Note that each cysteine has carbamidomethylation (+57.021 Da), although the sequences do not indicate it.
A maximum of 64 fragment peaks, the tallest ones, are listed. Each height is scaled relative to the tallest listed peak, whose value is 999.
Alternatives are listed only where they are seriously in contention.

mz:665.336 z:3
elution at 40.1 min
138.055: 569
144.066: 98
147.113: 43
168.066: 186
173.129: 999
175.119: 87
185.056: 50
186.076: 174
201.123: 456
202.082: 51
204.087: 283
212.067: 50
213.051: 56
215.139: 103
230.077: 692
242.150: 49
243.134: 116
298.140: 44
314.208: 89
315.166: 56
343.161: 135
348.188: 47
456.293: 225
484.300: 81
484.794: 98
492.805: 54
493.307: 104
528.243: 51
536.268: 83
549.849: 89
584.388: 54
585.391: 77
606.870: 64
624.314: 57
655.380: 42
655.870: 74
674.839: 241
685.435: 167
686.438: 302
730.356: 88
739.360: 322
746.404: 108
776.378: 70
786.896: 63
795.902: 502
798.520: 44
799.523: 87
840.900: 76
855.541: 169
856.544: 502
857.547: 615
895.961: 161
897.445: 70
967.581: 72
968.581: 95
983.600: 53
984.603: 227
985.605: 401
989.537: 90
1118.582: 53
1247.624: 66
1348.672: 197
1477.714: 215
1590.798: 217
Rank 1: SLLETEESRPISTGGSK plus O-linked sugar of composition HexNAc1 (+203.079 Da), site not determined, probability 0.90
Precursor neutral mass: 1992.986 Da
Fragment annotation: 138.055 = ox HexNAc fragment, 144.066 = ox HexNAc fragment, 147.113 = y1, 168.066 = ox HexNAc-2H2O, 173.129 = a2, 186.076 = ox HexNAc-H2O, 201.123 = b2, 202.082 = int(GGS), 204.087 = ox HexNAc, 215.139 = int(LE-CO), 243.134 = int(LE), 314.208 = b3, 348.188 = y4, 536.268 = y6, 624.314 = y12 2+, 674.839 = y13 2+, 730.356 = y14-H2O 2+, 739.360 = y14 2+, 746.404 = y8, 786.896 = y15-H2O 2+, 795.902 = y15 2+, 895.961 = Y0 2+, 989.537 = y10, 1118.582 = y11, 1247.624 = y12, 1348.672 = y13, 1477.714 = y14, 1590.798 = y15

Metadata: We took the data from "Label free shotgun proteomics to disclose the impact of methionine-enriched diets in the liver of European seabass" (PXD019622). Species of origin: Dicentrarchus labrax. Conditions of this sample: material: liver; time: 85 days of feeding. Enzymatic digestion was performed using trypsin. Note that the instrument was Q Exactive.